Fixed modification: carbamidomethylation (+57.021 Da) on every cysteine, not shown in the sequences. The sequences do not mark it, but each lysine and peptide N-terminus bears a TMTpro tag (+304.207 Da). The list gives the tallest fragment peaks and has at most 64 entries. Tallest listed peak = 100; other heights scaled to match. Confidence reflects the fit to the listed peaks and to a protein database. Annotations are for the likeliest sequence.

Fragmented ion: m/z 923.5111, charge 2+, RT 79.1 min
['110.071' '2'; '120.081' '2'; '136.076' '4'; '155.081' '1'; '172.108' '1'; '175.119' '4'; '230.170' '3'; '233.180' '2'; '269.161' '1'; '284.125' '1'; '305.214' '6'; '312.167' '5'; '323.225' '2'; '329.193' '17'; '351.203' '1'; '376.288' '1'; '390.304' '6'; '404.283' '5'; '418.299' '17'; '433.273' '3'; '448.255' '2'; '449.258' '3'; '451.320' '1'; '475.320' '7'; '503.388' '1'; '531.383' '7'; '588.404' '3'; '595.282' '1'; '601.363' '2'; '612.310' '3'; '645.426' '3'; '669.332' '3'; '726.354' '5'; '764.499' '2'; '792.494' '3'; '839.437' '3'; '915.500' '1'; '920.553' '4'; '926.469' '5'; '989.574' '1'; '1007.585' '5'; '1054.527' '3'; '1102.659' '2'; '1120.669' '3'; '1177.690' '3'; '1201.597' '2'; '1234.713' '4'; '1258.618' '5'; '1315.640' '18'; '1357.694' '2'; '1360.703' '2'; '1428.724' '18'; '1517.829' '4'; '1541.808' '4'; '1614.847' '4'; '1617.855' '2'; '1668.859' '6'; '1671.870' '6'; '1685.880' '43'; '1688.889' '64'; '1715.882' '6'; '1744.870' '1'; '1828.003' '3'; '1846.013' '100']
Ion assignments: imm(F) at 120.081; y1 at 175.119; int. PGE at 284.125; intact tag at 305.214; y3-NH3 at 312.167; y3 at 329.193; a1 at 390.304; b1 at 418.299; a2 at 503.388; b2 at 531.383; b3 at 588.404; y6-NH3 at 595.282; y6 at 612.310; b4 at 645.426; y7 at 669.332; y8 at 726.354; a5 at 764.499; b5 at 792.494; y9 at 839.437; b6 at 920.553; y10 at 926.469; b7-H2O at 989.574; b7 at 1007.585; y11 at 1054.527; b8-H2O at 1102.659; b8 at 1120.669; b9 at 1177.690; y12 at 1201.597; b10 at 1234.713; y13 at 1258.618; y14 at 1315.640; y15 at 1428.724; b13 at 1517.829; precursor at 1846.013
Matches:
#1 LLGGFQSLGGPGEPGR | 0.99
Modifications: only the fixed ones | Calculated mass: 1845.0069 Da | Cleavages seen: 12 of 15 | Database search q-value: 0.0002 | Precursor neutral mass: 1845.008 Da | Residues the ladder does not order: P11-E13, P14-G15

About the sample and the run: Species of origin: Rattus norvegicus. Conditions of this sample: material: hippocampus; time: aged (70 weeks old at start); tmt mix: ethanol gavage and water gavage rats; fraction: 16. Cleavage enzyme: trypsin. Spectrometer: Q Exactive HF.